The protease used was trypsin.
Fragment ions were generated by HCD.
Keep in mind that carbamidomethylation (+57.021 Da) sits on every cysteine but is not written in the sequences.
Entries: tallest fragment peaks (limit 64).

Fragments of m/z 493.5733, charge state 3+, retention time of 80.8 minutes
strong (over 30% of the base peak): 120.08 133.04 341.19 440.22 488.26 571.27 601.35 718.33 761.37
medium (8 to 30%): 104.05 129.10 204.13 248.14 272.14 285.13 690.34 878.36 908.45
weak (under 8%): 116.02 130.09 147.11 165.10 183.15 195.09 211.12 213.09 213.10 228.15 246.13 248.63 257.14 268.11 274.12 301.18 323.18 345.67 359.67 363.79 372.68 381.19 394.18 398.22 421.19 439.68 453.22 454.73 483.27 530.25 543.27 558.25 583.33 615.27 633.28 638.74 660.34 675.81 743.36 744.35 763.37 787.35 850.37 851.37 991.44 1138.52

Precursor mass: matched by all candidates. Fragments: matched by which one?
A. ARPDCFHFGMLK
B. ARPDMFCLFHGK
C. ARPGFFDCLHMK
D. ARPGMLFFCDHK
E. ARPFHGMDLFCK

Candidate B. The counts of b and y ions that match are 3 for A, 18 for B, 2 for C, 3 for D and 2 for E.

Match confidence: almost certain
Ion assignments:
147.11 → y1
204.13 → y2
341.19 → y3
488.26 → y4
601.35 → y5
301.18 → y5++
761.37 → y6
381.19 → y6++
908.45 → y7
454.73 → y7++
228.15 → b2
440.22 → b4
571.27 → b5
718.33 → b6
359.67 → b6++
878.36 → b7
439.68 → b7++
1138.52 → b9
129.10 → y1-H2O
130.09 → y1-NH3
323.18 → y3-H2O
744.35 → y6-NH3
372.68 → y6-NH3++
211.12 → b2-NH3
543.27 → a5
690.34 → a6
850.37 → a7
195.09 → int(HG)
213.09 → int(PD)
246.13 → int(CL-CO)
257.14 → int(FH-CO)
274.12 → int(CL)
285.13 → int(FH)
398.22 → int(LFH)
421.19 → int(FCL)
558.25 → int(CLFH)
104.05 → M immonium
120.08 → F immonium
133.04 → C(cam) immonium
851.37 → a7 13C